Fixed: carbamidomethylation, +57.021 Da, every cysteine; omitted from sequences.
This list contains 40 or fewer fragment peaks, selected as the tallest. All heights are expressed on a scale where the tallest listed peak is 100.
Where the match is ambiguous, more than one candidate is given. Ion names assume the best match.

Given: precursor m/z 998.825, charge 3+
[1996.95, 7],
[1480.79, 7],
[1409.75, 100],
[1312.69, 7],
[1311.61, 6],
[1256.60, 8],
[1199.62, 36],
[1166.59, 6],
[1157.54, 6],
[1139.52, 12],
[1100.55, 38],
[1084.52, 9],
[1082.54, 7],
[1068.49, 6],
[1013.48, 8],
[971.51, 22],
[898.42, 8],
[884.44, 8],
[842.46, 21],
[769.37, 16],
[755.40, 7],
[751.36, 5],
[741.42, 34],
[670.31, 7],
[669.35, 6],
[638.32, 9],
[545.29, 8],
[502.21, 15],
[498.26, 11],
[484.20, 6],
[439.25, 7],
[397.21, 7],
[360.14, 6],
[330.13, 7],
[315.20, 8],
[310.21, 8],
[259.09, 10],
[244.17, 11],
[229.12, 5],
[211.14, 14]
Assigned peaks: 244.17 = y2, 315.20 = y3, 545.29 = y5, 741.42 = y7, 842.46 = y8, 971.51 = y9, 1100.55 = y10, 1199.62 = y11, 1312.69 = y12, 1409.75 = y13, 1480.79 = y14, 502.21 = b5, 670.31 = b7, 769.37 = b8, 898.42 = b9, 1157.54 = b12, 1256.60 = b13, 1082.54 = y10-H2O, 751.36 = b8-H2O, 1068.49 = b11-H2O, 1139.52 = b12-H2O, 211.14 = int. PI, 229.12 = int. VE, 259.09 = int. EE, 310.21 = int. PIV, 330.13 = int. AEE, 360.14 = int. EET, 397.21 = int. PAVE, 439.25 = int. PIVE, 498.26 = int. PAVET, 669.35 = int. PIVEET
Match: AAEETPAVETSAVEEAPIVEETPVTEAPK 99%
Calculated mass: 2993.4605 Da
Taxon: Sordaria macrospora
Observed mass: 2993.453 Da
Residues the ladder does not order: A1-T5, P6-A7, T10-A12, P23-V24, T25-E26, P28-K29

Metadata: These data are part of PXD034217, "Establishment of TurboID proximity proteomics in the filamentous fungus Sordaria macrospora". Sample species: Sordaria macrospora. Proteins were subjected to digestion with trypsin. Tandem mass spectra were obtained on Q Exactive HF. These are deconvoluted peaks, so an ion of higher charge, the precursor included, can appear at its 1+ m/z.